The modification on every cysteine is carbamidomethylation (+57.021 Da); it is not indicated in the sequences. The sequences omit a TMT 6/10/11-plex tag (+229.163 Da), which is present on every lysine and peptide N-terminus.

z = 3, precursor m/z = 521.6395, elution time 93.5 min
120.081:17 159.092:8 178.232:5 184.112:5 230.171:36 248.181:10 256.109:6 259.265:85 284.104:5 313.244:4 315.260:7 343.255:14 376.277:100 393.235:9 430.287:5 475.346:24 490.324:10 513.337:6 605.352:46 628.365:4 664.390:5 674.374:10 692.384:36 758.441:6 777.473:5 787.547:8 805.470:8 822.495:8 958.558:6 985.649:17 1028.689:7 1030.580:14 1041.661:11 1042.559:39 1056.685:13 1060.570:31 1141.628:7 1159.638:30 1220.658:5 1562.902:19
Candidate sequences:
1) IFDSLN[Ammonia-loss]WVK - 0.75
Neutral mass: 1561.897 Da
Peak assignments: Imm-F at 120.081, Imm-W at 159.092, whole tag at 230.171, internal N[Ammonia-loss]W-CO at 256.109, internal N[Ammonia-loss]W at 284.104, a1 at 315.260, b1 at 343.255, y1 at 376.277, y2 at 475.346, b2 at 490.324, b3 at 605.352, a4 at 664.390, b4-H2O at 674.374, b4 at 692.384, y4 at 758.441, a5 at 777.473, b5 at 805.470, y6 at 958.558, y8 at 1220.658, parent at 1562.902

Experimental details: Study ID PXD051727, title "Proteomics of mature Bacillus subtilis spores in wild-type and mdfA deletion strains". Source organism: Bacillus subtilis PY79. Sample details: strain: PY79; material: mature spores; extract: high pH reversed-phase peptide fraction; fraction: 7. Digestion of the proteins employed trypsin. Acquired on Orbitrap Fusion.